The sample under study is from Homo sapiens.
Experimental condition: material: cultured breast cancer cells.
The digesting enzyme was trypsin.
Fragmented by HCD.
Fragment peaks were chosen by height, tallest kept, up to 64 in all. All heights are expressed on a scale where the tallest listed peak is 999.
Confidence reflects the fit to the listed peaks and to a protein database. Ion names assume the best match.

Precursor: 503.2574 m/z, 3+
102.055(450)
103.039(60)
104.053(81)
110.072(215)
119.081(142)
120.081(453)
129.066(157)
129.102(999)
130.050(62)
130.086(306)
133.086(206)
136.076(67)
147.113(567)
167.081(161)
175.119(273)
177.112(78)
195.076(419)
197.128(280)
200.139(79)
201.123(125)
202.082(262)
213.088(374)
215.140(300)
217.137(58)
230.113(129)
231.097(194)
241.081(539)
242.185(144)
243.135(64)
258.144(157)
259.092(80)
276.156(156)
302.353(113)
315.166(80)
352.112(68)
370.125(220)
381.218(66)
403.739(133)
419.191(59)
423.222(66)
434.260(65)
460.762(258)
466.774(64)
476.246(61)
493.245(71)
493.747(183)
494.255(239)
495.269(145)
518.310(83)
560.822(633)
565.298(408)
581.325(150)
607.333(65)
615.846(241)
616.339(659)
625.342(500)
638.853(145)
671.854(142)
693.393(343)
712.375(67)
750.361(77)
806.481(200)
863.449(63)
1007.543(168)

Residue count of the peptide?
The peptide is 13 residues long.

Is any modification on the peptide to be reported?
None to report.

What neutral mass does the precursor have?
The m/z less the proton mass (1.00728), all multiplied by 3, is 1506.750 Da.

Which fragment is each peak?
| m/z | ion |
|---|---|
| 102.055 | a1 |
| 120.081 | imm. F |
| 129.102 | y1-H2O |
| 130.086 | y1-NH3 |
| 147.113 | y1 |
| 200.139 | int. KA |
| 201.123 | int. IS |
| 202.082 | int. SN |
| 215.140 | int. EI-CO |
| 231.097 | a2 |
| 241.081 | b2-H2O |
| 242.185 | int. LK |
| 243.135 | int. EI |
| 258.144 | y2-H2O |
| 259.092 | b2 |
| 276.156 | y2 |
| 315.166 | int. ISN |
| 370.125 | b3-H2O |
| 403.739 | y7++ |
| 419.191 | int. AAFE |
| 423.222 | y3 |
| 460.762 | y8++ |
| 476.246 | y4-H2O |
| 495.269 | y9-H2O++ |
| 560.822 | y10++ |
| 565.298 | y5 |
| 616.339 | y11-H2O++ |
| 625.342 | y11++ |
| 693.393 | y6 |
| 806.481 | y7 |
| 1007.543 | y9 |

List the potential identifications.
- EEEISNLKAAFEK 0.99

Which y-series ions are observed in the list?
y1, y2, y3, y5, y6, y7, y8, y9, y10 and y11.

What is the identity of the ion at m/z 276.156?
m/z 276.156 is assigned as y2, that is, the last 2 residues (EK), charge 1+.

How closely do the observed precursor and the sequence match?
m/z (calc) = 503.2595; error = -4.1 ppm.

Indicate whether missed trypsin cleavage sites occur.
n = 1; after K8.